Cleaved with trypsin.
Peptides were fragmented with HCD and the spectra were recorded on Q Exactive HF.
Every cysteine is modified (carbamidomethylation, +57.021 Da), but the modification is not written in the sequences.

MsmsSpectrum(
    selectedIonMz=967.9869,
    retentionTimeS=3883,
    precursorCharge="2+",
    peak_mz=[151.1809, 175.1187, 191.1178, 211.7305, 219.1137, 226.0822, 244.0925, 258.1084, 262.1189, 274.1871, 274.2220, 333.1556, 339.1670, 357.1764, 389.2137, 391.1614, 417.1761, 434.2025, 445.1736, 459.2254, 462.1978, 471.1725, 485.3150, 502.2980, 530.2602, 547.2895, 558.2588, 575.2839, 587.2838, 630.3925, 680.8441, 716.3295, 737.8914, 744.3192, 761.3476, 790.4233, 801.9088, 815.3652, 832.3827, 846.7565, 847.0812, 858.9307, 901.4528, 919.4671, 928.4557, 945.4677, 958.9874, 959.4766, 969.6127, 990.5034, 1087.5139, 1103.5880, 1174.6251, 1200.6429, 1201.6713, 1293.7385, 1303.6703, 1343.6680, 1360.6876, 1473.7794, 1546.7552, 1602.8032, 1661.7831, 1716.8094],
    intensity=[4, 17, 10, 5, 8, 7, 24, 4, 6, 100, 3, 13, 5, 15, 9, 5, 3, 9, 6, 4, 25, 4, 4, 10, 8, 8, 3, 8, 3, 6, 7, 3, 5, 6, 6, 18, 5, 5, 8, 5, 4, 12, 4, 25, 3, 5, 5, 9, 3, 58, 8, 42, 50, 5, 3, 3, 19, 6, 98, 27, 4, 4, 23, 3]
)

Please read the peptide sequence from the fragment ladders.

The precursor sits at m/z 967.9869 with charge 2+, so the neutral mass is 1933.959 Da.

The y series goes from the C-terminus, and its starting value is water plus a proton (19.018):
y1 175.1187: +156.1009 = R
y2 274.1871: +99.0684 = V
y3 389.2137: +115.0266 = D
y4 502.2980: +113.0843 = L/I
y5 630.3925: +128.0945 = K
y6 790.4233: +160.0308 = C(+57.02)
y7 919.4671: +129.0438 = E
y8 990.5034: +71.0363 = A
y9 1103.5880: +113.0846 = L/I
y10 1174.6251: +71.0371 = A
y11 1303.6703: +129.0452 = E
y12 1360.6876: +57.0173 = G
y13 1473.7794: +113.0918 = L/I
y14 1602.8032: +129.0238 = E
Last y ion to whole peptide (MH+): 332.16 = unidentified residues

Take a proton (1.007) as the start and read the b series from the N-terminus:
b2 219.1137: +218.1064 = perhaps A + F (order unknown)
b3 333.1556: +114.0419 = N
b4 462.1978: +129.0422 = E
b5 575.2839: +113.0861 = L/I
b 761.3476: +186.0637 = perhaps W, or A + D, or E + G (order unknown)
b 832.3827: +71.0351 = A
b 945.4677: +113.0850 = L/I
b 1546.7552: +601.2875 = unidentified residues
b 1661.7831: +115.0279 = D
Beyond the last b ion, up to the whole peptide (MH+, less water): 255.17 = perhaps R + V (order unknown)

So far the sequence reads [gap 218.1064]NELGEALAECKLDVR, with masses in place of the unread parts. L is written for L/I.

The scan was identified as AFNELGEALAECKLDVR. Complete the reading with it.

- AF: calculated 218.106, observed 218.1064
Calculated mass 1933.957 Da; observed 1933.959 Da.

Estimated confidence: 99%
Ions assigned: 175.1187: y(1) | 274.1871: y(2) | 389.2137: y(3) | 502.2980: y(4) | 630.3925: y(5) | 790.4233: y(6) | 919.4671: y(7) | 990.5034: y(8) | 1103.5880: y(9) | 1174.6251: y(10) | 1303.6703: y(11) | 1360.6876: y(12) | 680.8441: y(12)(2+) | 1473.7794: y(13) | 1602.8032: y(14) | 801.9088: y(14)(2+) | 858.9307: y(15)(2+) | 219.1137: b(2) | 333.1556: b(3) | 462.1978: b(4) | 575.2839: b(5) | 761.3476: b(7) | 832.3827: b(8) | 945.4677: b(9) | 1546.7552: b(14) | 1661.7831: b(15) | 901.4528: y(7)-18 | 1343.6680: y(12)-17 | 445.1736: b(4)-17 | 558.2588: b(5)-17 | 744.3192: b(7)-17 | 191.1178: a(2) | 434.2025: a(4) | 547.2895: a(5) | 958.9874: precursor-18(2+) | 959.4766: precursor-17(2+) | 226.0822: internal NE-18 | 244.0925: internal NE | 258.1084: internal GEA | 262.1189: internal FN | 339.1670: internal NEL-18 | 357.1764: internal NEL | 391.1614: internal FNE